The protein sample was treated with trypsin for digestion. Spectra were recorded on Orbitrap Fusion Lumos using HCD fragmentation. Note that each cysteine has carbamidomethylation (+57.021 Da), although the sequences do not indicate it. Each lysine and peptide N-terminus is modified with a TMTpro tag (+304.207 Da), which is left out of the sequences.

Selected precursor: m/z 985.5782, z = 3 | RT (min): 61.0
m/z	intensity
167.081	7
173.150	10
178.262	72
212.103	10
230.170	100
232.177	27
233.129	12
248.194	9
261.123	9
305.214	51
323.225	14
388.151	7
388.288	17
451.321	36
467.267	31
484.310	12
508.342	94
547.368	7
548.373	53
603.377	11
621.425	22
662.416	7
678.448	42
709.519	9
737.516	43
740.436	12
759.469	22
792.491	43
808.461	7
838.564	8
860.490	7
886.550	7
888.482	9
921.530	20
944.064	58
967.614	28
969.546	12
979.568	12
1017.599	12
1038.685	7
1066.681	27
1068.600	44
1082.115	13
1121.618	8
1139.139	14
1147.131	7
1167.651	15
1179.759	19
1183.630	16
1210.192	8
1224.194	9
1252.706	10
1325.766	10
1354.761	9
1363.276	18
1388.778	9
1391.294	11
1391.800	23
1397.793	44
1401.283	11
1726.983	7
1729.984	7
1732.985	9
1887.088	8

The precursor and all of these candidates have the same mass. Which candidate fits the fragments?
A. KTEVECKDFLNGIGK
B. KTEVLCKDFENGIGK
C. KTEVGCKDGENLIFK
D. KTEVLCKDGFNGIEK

B fits best. Matching the b and y ions to the spectrum gives 15 for A, 24 for B, 7 for C and 15 for D.

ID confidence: confident, 99%
Peak assignments: 451.32 y1+, 508.34 y2+, 621.43 y3+, 678.45 y4+, 792.49 y5+, 921.53 y6+, 1068.60 y7+, 1183.63 y8+, 808.46 y9++, 888.48 y10++, 737.52 b1+, 838.56 b2+, 967.61 b3+, 484.31 b3++, 1066.68 b4+, 1179.76 b5+, 886.55 b7++, 944.06 b8++, 1017.60 b9++, 1082.12 b10++, 1139.14 b11++, 1167.65 b12++, 1224.19 b13++, 1252.71 b14++, 709.52 a1+, 1038.69 a4+, 979.57 prec-H2O+++, 305.21 whole tag